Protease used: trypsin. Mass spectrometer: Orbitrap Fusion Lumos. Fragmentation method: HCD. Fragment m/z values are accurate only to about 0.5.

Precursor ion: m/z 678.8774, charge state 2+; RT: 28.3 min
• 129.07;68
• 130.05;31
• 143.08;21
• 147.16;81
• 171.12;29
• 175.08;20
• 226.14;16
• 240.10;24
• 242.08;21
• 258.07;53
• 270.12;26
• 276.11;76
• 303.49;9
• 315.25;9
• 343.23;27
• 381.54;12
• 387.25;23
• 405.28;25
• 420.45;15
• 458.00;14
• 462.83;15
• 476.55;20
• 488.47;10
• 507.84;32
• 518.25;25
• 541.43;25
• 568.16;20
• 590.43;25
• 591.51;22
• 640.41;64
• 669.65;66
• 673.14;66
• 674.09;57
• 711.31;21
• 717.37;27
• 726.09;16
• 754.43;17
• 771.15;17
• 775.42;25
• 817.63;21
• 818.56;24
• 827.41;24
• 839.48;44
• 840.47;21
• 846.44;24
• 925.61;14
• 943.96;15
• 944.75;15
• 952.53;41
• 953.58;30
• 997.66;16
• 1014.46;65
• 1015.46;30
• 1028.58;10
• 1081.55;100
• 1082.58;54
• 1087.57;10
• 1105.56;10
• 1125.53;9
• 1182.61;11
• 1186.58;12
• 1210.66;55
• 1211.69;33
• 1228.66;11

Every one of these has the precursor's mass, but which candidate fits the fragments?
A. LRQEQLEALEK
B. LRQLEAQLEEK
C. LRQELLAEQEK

B, sequence LRQLEAQLEEK. Totals of matched b and y ions: 7 for A, 17 for B and 10 for C.

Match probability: 0.99
Fragment ions:
129.07: y1-H2O
147.16: y1
270.12: b2
276.11: y2
405.28: y3
518.25: y4
541.43: b9(2+)
640.41: b5
669.65: prec-H2O(2+)
711.31: b6
717.37: y6
839.48: b7
840.47: b7 13C
846.44: y7
952.53: b8
953.58: b8 13C
1081.55: b9
1082.58: b9 13C
1087.57: y9
1182.61: a10
1210.66: b10
1211.69: b10 13C